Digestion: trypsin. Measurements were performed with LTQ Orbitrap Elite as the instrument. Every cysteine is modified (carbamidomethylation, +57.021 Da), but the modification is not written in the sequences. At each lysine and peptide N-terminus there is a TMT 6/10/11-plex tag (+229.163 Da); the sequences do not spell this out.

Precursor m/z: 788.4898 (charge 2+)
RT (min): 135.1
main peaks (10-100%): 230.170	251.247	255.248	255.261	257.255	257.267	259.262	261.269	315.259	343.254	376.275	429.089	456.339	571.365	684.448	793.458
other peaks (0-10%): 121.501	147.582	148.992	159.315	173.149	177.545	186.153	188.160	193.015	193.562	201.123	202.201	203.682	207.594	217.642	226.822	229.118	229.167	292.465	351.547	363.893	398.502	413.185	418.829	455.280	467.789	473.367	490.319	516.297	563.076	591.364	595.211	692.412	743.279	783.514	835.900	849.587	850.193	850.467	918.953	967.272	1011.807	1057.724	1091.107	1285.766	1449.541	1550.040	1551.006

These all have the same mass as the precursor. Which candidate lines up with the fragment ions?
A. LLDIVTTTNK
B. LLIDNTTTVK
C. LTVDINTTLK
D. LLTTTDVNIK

A - LLDIVTTTNK.

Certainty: firm
Fragment ions:
mz,ion
376.275,y_1 +K
490.319,y_2 +N
591.364,y_3 +T
692.412,y_4 +T
793.458,y_5 +T
343.254,b_1 +L
456.339,b_2 +L
571.365,b_3 +D
684.448,b_4 +I
783.514,b_5 +V
315.259,a_1
230.170,tag ion